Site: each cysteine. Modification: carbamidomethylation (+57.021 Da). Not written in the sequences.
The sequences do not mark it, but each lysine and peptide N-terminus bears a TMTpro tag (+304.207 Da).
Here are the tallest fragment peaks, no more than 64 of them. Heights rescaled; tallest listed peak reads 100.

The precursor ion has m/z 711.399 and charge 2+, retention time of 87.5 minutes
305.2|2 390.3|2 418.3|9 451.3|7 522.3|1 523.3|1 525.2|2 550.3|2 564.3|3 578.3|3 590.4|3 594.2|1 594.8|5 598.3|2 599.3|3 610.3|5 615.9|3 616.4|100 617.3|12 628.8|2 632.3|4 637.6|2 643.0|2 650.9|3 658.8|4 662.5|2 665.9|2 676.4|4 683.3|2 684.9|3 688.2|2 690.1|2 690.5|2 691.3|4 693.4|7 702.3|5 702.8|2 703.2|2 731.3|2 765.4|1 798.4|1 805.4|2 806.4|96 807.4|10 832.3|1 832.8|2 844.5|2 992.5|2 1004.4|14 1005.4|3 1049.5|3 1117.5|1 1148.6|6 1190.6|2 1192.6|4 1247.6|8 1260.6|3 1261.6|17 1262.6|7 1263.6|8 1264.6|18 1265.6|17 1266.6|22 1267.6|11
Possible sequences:
* LCLDWGVVR (confidence 99%)
Monoisotopic mass: 1420.7821 Da
Backbone bonds with an ion: 8 of 8
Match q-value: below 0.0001
Protein: Serine phosphatase RsbU, regulator of sigma subunit (KY5_3232c, A0A291Q8X7)
Taxon: Streptomyces formicae
Measured neutral mass: 1420.783 Da
Peak annotations: y5 (616.4); b4 (806.4); y8 (1004.4); y5 isotope (617.3); b4 isotope (807.4); b1 (418.3); b8 (1247.6); b7 (1148.6); b3 (691.3); b6 (1049.5); b2 (578.3); y5-NH3 (599.3); y8 isotope (1005.4); a1 (390.3); y5-H2O (598.3); b5 (992.5); a2 (550.3)

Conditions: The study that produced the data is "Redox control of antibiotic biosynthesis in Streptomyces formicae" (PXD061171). Sample from Streptomyces formicae. Recorded for this sample: material: whole-cell biomass; medium: SFM agar; time: 5 days growth. The peptides result from digestion with trypsin. Acquired on Orbitrap Eclipse with CID. The fragment scans are low resolution (about ±0.5 m/z).